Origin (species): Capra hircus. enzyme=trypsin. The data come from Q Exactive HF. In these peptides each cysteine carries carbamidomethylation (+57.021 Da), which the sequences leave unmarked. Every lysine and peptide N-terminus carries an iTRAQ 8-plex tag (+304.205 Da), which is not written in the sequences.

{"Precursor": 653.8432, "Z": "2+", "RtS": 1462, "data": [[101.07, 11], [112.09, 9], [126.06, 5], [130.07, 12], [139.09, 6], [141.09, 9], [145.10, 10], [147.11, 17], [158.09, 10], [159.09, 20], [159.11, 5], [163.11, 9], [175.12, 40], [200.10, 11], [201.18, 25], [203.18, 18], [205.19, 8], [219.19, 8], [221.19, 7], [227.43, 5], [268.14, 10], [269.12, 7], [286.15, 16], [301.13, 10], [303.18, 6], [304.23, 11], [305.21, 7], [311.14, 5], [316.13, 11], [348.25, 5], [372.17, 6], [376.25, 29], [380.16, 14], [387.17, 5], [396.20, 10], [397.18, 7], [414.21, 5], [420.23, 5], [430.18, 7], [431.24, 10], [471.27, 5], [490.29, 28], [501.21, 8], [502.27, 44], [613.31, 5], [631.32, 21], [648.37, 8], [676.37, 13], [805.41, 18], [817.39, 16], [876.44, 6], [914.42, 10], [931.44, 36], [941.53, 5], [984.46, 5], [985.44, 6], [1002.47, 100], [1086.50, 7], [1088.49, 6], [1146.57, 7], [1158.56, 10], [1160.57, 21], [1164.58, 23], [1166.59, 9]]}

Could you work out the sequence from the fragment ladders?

Neutral mass 1305.672 Da (precursor m/z 653.8432, 2+).

Beginning at water plus a proton (19.018), read the y ions from the C-terminus:
y1 175.12: +156.10 = R
y2 303.18: +128.06 = Q
y3 431.24: +128.06 = Q
y4 502.27: +71.03 = A
y5 631.32: +129.05 = E
y6 817.39: +186.07 = W
y7 931.44: +114.05 = N
Difference between MH+ and the last y ion: 375.24 = A with the terminal +304.21

b series | from N-terminus | start H+ (1.007):
b1 376.25: +375.24 = A with the terminal +304.21
b2 490.29: +114.04 = N
b3 676.37: +186.08 = W
b4 805.41: +129.04 = E
b5 876.44: +71.03 = A
Beyond the last b ion, up to the whole peptide (MH+, less water): 412.23 = a stretch that the mass alone does not identify

Spectrum assigned to ANWEAQQR (calc. 1305.673 Da).

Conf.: very high
Ion assignments:
  502.27 y4
  175.12 y1
  931.44 y7
  376.25 b1
  490.29 b2
  631.32 y5
  159.09 imm W
  805.41 b4
  286.15 y2-NH3
  817.39 y6
  676.37 b3
  316.13 int WE
  200.10 int AQ
  101.07 imm Q
  158.09 y1-NH3
  431.24 y3
  914.42 y7-NH3
  301.13 int NW
  112.09 imm R-NH3
  648.37 a3
  501.21 int NWEA
  305.21 intact tag
  303.18 y2
  876.44 b5
  414.21 y3-NH3
  387.17 int WEA
  348.25 a1
  613.31 y5-H2O